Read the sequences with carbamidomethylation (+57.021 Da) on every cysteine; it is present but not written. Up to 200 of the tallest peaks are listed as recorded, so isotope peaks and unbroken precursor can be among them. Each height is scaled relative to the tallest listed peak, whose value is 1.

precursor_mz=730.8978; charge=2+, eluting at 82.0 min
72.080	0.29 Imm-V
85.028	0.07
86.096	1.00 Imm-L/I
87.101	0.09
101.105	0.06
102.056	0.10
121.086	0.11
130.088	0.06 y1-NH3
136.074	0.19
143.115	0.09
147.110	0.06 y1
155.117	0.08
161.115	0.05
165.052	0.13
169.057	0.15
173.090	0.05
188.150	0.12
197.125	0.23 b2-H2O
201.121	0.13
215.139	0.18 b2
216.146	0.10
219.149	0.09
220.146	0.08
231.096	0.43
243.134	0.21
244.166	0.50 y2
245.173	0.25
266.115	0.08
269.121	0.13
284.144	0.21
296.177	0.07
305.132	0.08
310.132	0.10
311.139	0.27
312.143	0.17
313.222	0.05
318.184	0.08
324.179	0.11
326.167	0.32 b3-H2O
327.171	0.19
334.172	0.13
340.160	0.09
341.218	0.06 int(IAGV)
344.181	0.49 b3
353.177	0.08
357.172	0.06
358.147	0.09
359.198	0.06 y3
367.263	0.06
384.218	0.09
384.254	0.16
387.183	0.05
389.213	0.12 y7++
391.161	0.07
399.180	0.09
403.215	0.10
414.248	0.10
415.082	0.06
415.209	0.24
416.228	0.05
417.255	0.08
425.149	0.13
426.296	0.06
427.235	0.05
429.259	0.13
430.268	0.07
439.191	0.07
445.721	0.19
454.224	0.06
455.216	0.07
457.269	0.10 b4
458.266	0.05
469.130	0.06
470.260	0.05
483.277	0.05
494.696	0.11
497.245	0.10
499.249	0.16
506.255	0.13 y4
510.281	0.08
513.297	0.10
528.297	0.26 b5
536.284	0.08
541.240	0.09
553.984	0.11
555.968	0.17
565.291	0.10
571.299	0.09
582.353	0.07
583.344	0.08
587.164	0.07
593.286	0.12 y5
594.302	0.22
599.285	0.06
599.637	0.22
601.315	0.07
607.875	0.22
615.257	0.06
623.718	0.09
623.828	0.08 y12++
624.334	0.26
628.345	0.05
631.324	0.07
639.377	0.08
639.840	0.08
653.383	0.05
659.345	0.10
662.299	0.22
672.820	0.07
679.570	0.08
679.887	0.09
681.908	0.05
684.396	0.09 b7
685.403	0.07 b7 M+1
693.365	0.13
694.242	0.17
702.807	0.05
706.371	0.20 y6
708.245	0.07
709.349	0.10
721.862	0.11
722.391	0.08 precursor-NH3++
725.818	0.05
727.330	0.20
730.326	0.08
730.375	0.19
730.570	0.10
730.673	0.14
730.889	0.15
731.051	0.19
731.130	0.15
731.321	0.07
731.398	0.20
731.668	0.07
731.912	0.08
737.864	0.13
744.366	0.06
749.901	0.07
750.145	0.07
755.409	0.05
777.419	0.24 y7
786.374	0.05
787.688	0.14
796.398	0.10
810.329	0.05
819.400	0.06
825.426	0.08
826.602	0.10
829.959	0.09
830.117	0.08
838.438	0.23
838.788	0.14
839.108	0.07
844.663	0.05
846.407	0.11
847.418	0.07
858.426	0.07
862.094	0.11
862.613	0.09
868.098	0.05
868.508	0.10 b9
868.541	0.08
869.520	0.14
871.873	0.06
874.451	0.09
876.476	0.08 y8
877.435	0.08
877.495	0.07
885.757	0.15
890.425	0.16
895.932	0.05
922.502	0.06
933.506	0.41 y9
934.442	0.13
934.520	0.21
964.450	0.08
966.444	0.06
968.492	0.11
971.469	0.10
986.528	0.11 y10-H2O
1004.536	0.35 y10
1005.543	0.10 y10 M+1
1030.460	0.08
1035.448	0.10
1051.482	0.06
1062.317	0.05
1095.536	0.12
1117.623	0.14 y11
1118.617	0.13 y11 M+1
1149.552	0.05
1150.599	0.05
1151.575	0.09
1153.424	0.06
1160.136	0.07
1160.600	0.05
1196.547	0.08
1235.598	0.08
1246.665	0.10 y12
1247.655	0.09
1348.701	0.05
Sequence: ITEIAGVALSFDPK (confidence 90%)
PTMs: none
Mass error: -7.7 ppm
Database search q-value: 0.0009
Protein match: Glutamine synthetase (L484_001109, W9SNP7)
Precursor neutral mass: 1459.781 Da
Stretches of unproven order: I1-T2

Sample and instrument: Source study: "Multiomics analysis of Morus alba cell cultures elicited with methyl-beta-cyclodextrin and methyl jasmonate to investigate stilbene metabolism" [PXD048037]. This one is from Morus alba. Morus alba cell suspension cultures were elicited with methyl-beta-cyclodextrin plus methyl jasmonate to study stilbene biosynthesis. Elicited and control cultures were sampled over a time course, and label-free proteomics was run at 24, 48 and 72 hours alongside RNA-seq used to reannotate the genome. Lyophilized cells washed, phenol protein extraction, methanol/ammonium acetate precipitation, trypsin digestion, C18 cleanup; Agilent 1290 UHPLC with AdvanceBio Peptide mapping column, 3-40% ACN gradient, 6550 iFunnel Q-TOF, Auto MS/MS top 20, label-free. Conditions of this sample: material: suspension culture cells; extract: total protein, phenol extraction, tryptic digest. Peptides were generated by digestion with trypsin. These are CID spectra acquired on 6550 iFunnel Q-TOF LC/MS.